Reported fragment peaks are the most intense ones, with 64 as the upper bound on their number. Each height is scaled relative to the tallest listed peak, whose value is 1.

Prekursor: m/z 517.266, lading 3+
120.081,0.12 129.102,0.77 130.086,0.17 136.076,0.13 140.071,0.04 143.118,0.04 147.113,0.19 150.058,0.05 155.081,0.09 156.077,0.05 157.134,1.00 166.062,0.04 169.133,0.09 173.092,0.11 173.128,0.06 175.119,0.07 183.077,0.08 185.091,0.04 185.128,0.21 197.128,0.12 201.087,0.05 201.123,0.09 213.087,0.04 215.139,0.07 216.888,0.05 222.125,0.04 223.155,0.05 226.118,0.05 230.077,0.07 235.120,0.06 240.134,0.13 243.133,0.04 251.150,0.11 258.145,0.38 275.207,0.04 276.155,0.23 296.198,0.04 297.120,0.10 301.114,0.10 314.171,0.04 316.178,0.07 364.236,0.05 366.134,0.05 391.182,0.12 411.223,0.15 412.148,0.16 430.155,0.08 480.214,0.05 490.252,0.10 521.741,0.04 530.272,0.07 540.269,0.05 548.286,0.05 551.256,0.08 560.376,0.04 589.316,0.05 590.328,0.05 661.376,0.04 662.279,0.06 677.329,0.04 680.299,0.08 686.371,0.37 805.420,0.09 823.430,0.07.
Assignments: [(129.102, "y1-H2O"), (130.086, "y1-NH3"), (147.113, "y1"), (157.134, "a2"), (169.133, "internal-PV-CO"), (173.092, "internal-EA-CO"), (183.077, "internal-EA-H2O"), (185.128, "b2"), (197.128, "internal-PV"), (201.087, "internal-EA"), (215.139, "internal-IE-CO"), (223.155, "internal-IH-CO"), (230.077, "internal-ND"), (235.120, "internal-HP"), (243.133, "internal-IE"), (251.150, "internal-IH"), (258.145, "y2-H2O"), (276.155, "y2"), (296.198, "internal-PVV"), (301.114, "internal-AND"), (314.171, "b3"), (391.182, "y3"), (411.223, "internal-PVVD"), (430.155, "internal-EAND"), (490.252, "y4"), (540.269, "internal-PVVDE"), (589.316, "y5"), (686.371, "y6"), (805.420, "y7-H2O"), (823.430, "y7")]
Peptide: AIEANDIHPVVDEK
Probability: 99%
Modified residues: none; Theoretical neutral mass: 1548.7784 Da; Cleavages seen: 9 of 13; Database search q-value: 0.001; Neutral mass: 1548.776 Da; Order taken from the database: A1-I2, A4-I7

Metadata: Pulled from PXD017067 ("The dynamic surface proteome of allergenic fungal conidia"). Experimental condition: organism: Alternaria alternata; material: resting conidia. Proteins were proteolysed with trypsin. Mass spectrometer: Q Exactive.